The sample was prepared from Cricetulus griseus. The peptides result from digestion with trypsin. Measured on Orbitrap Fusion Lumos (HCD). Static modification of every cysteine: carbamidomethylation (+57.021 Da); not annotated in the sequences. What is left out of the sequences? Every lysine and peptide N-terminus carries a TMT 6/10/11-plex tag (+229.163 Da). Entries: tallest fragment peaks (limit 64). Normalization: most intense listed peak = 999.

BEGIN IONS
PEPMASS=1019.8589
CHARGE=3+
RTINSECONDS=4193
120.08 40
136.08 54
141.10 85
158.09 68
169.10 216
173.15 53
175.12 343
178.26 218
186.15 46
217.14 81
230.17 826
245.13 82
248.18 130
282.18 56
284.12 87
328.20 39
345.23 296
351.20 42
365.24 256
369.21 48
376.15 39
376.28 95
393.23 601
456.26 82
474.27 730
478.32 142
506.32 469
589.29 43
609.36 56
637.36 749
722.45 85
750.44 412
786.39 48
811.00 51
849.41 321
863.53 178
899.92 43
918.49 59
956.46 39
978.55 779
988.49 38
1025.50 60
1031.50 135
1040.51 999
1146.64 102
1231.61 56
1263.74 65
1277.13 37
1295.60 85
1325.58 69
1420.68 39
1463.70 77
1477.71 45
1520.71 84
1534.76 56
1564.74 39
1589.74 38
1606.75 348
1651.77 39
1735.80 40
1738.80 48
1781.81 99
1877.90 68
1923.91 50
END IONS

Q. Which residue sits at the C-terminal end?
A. Residue: arginine (R).

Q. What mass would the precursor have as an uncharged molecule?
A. With 1.00728 as the proton mass, (m/z − 1.00728) × 3 = 3056.555 Da.

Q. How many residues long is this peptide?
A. 26 amino acid residues.

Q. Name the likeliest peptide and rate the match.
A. YIMILDPAISSSGPAGSYRPYDEGLR - firm

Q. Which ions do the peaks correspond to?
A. imm Y = 136.08, PA-CO internal = 141.10, y(1)-NH3 = 158.09, PA internal = 169.10, y(1) = 175.12, IM-CO internal = 217.14, whole tag = 230.17, IM internal = 245.13, PAI internal = 282.18, DPA internal = 284.12, y(3)-NH3 = 328.20, y(3) = 345.23, a(1) = 365.24, PAIS internal = 369.21, PYD internal = 376.15, b(1) = 393.23, y(4)-H2O = 456.26, y(4) = 474.27, a(2) = 478.32, b(2) = 506.32, y(5) = 589.29, a(3) = 609.36, b(3) = 637.36, a(4) = 722.45, b(4) = 750.44, y(7) = 849.41, b(5) = 863.53, y(17)^2 = 899.92, y(18)^2 = 956.46, b(6) = 978.55, y(8)-NH3 = 988.49, y(20)-H2O^2 = 1031.50, y(20)^2 = 1040.51, b(8) = 1146.64, y(11)-NH3 = 1295.60, y(13)-NH3 = 1463.70, y(14)-NH3 = 1520.71, y(15)-H2O = 1606.75, y(17)-NH3 = 1781.81

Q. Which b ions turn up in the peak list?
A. b1, b2, b3, b4, b5, b6 and b8.

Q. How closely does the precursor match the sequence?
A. The calculated m/z is 1019.8566, so the error is +2.2 ppm.